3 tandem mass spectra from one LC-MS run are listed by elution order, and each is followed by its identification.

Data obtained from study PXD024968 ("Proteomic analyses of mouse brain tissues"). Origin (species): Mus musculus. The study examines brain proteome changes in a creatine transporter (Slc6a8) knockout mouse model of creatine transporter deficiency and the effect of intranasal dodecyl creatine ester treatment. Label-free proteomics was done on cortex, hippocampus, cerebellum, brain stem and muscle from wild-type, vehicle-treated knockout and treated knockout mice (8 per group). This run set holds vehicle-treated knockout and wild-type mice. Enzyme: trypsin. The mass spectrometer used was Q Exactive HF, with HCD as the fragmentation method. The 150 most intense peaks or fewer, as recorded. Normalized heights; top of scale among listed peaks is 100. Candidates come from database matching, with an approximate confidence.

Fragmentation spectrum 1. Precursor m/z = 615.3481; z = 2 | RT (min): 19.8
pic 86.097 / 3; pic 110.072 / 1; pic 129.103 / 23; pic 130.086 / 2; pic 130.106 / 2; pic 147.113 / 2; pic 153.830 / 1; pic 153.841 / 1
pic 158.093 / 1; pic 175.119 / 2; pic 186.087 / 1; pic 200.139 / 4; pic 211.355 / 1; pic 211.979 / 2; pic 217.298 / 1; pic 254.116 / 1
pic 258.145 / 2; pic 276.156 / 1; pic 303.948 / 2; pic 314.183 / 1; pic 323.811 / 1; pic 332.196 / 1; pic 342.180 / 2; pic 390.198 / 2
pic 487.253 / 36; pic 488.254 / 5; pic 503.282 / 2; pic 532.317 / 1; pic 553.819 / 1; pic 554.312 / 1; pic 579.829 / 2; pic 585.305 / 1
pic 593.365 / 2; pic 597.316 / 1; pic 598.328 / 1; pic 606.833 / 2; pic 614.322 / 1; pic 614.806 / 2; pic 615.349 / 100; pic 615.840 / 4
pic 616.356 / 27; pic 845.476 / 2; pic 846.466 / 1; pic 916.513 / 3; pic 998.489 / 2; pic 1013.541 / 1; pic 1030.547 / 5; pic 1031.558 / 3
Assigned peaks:
Imm-L/I: 86.097
y1-H2O: 129.103
y1-NH3: 130.086
y1-H2O M+1: 130.106
y1: 147.113
b2: 200.139
y2-H2O: 258.145
y2: 276.156
b3: 314.183
y3: 390.198
y4: 503.282
y10++: 579.829
parent-NH3++: 606.833
parent++: 615.349
y7: 845.476
y8: 916.513
y9-NH3: 1013.541
y9: 1030.547
y9 M+1: 1031.558
What it could be:
#1 AKNATQILNEK - 99%
Calculated monoisotopic mass: 1228.6776 Da
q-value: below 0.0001
Measured neutral mass: 1228.682 Da

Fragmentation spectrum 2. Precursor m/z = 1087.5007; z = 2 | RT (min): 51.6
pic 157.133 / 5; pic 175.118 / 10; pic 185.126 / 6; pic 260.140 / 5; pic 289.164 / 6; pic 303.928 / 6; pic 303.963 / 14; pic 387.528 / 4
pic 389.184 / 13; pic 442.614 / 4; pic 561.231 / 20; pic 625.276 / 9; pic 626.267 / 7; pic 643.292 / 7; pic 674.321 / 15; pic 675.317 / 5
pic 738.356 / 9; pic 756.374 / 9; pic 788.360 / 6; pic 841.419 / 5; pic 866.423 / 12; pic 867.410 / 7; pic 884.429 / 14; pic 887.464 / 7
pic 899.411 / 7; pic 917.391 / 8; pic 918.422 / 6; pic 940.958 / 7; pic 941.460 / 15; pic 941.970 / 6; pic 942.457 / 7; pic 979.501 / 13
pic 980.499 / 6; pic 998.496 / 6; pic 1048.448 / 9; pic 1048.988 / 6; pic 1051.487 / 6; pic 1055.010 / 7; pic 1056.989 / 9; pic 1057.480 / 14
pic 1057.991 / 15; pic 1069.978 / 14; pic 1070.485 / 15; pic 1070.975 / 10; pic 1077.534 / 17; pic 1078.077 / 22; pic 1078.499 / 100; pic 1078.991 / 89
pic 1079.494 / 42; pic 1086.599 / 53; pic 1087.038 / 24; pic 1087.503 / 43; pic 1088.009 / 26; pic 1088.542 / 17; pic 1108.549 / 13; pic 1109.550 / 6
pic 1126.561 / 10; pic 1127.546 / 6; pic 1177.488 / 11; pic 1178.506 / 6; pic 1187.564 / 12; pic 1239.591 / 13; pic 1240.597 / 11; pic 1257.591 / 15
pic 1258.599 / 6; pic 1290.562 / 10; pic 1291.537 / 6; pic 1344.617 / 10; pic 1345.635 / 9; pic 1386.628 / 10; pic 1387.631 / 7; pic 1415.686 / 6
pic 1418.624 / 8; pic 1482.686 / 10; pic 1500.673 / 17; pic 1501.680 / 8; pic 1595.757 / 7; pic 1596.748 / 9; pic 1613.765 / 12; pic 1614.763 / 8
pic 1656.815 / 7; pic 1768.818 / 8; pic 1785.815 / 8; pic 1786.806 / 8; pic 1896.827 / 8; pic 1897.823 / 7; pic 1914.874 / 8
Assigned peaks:
y1: 175.118
b2: 260.140
y2: 289.164
b3: 389.184
b5: 561.231
y5-H2O: 625.276
y5-NH3: 626.267
y5: 643.292
b6: 674.321
y6-H2O: 738.356
y6: 756.374
b7: 788.360
y7-H2O: 866.423
y7-NH3: 867.410
y7: 884.429
b8: 917.391
y8-H2O: 979.501
y8-H2O M+1: 980.499
b9: 1048.448
parent-H2O++: 1078.499
parent-H2O++ M+1: 1078.991
parent-H2O++ M+2: 1079.494
parent++: 1087.503
parent++ M+1: 1088.009
y9-H2O: 1108.549
y9-H2O M+1: 1109.550
y9: 1126.561
b10: 1177.488
y10-H2O: 1239.591
y10-H2O M+1: 1240.597
y10: 1257.591
y10 M+1: 1258.599
b11: 1290.562
y11: 1386.628
y11 M+1: 1387.631
b12: 1418.624
y12-H2O: 1482.686
y12: 1500.673
y12 M+1: 1501.680
y13-H2O: 1595.757
y13-NH3: 1596.748
y13: 1613.765
y13 M+1: 1614.763
y15-NH3: 1768.818
y15: 1785.815
y15 M+1: 1786.806
y16-H2O: 1896.827
y16-H2O M+1: 1897.823
y16: 1914.874
What it could be:
#1 KMEGDLNEMEIQLNH[Oxidation]SNR - 99%
Calculated monoisotopic mass: 2172.9892 Da
Measured neutral mass: 2172.987 Da

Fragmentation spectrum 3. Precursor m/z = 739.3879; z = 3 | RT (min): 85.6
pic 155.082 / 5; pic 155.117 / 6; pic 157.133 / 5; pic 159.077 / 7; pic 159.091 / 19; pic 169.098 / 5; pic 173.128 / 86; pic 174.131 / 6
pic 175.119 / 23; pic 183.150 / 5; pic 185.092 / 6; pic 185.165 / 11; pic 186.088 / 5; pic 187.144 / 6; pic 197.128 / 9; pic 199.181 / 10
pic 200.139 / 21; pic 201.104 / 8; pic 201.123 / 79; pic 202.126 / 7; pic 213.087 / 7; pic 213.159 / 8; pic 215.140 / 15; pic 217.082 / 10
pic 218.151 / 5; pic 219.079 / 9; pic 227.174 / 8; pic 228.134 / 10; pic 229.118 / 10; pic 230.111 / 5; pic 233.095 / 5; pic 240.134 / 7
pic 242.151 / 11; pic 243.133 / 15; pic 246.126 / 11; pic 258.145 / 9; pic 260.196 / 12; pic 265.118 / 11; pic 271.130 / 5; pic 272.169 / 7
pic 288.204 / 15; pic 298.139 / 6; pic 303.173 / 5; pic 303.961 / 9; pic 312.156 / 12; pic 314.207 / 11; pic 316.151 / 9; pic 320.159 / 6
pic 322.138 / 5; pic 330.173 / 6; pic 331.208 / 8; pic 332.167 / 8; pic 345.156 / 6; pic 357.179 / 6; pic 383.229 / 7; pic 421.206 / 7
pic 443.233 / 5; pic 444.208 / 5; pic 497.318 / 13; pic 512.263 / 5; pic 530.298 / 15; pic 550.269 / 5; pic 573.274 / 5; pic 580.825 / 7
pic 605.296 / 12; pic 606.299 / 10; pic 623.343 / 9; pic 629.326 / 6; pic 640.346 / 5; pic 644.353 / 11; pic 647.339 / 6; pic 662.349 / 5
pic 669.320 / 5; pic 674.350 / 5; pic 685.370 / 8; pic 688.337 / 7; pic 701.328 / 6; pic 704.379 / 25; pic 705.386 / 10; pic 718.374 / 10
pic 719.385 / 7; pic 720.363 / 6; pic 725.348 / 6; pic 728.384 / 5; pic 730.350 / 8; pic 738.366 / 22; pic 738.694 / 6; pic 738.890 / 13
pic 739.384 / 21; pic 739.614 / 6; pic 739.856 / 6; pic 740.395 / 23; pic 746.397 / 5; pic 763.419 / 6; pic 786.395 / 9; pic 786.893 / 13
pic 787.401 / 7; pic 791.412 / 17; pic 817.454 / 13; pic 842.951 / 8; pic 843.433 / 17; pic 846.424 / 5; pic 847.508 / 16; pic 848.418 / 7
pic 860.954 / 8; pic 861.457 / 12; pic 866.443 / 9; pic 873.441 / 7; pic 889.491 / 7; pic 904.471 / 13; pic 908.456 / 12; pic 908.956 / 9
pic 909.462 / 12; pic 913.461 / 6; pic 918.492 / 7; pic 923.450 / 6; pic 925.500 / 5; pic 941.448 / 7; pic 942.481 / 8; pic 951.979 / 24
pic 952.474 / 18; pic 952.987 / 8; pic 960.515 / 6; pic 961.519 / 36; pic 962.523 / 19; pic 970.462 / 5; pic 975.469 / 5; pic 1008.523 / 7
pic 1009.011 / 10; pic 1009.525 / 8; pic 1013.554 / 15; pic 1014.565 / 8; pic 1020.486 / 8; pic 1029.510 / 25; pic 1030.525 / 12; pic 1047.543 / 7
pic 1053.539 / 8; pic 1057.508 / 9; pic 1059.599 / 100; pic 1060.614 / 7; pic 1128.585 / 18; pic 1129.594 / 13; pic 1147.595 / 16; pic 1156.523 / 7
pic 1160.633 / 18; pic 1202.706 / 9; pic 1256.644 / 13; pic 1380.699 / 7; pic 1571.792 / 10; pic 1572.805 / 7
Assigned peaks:
a2: 173.128
a2 M+1: 174.131
b2: 201.123
b2 M+1: 202.126
y2: 260.196
LSD-H2O internal: 298.139
y5-H2O++: 303.173
b3: 314.207
LSD internal: 316.151
DLQ internal: 357.179
b4-H2O: 383.229
SDLQ internal: 444.208
y5: 623.343
y11++: 685.370
y6-H2O: 720.363
parent+++: 739.384
y13++: 786.395
y13++ M+1: 786.893
y13++ M+2: 787.401
y14++: 842.951
y7: 866.443
y15++: 908.456
y15++ M+1: 908.956
y15++ M+2: 909.462
b9-H2O: 942.481
y16++: 951.979
y16++ M+1: 952.474
b9: 960.515
b17-NH3++: 970.462
y17++: 1008.523
y8: 1029.510
y9: 1128.585
y9 M+1: 1129.594
y10: 1256.644
y13: 1571.792
y13 M+1: 1572.805
What it could be:
#1 SLLSMLSDLQVYKDSFELK - 99%
Calculated monoisotopic mass: 2215.1446 Da
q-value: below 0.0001
Source protein: Cullin-4A (Cul4a, Q3TCH7)
Measured neutral mass: 2215.142 Da